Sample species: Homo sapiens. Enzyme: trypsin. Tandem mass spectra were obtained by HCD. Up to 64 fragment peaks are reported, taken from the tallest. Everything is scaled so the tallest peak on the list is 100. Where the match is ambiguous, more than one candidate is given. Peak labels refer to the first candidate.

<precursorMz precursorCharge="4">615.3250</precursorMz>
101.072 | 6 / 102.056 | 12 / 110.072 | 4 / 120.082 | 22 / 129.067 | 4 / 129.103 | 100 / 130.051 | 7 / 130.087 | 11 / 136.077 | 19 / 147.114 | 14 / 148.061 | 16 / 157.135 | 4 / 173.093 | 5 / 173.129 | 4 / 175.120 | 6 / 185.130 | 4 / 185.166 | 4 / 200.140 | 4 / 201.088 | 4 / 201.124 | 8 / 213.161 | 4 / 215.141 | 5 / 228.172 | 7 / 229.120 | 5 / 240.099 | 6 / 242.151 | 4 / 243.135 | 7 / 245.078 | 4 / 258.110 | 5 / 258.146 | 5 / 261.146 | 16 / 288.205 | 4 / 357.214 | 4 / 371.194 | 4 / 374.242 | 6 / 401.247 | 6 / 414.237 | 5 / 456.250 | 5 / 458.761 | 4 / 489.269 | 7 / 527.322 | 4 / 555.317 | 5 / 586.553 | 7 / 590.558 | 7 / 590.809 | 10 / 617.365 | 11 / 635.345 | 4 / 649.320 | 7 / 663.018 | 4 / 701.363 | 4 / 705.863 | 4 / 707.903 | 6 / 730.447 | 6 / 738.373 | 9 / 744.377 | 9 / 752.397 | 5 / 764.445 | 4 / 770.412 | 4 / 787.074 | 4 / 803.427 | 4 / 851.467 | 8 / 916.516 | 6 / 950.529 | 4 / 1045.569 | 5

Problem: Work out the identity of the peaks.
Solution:
101.07,Imm-Q
102.06,Imm-E
129.10,y1-H2O
130.09,y1-NH3
147.11,y1
228.17,b2
258.15,y2-NH3
357.21,b3
371.19,int. EQI
374.24,y3
401.25,y7++
458.76,y8++
489.27,y4
590.56,y20++++
590.81,y20++++ M+1
617.37,y5
635.35,y11-NH3++
663.02,y17+++
701.36,y18+++
707.90,y12++
730.45,y6
744.38,y19+++
764.45,y13++
787.07,y20+++
916.52,y8

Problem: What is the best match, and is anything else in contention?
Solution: VKEDSDEQIKQLEDALKDVQK - near certain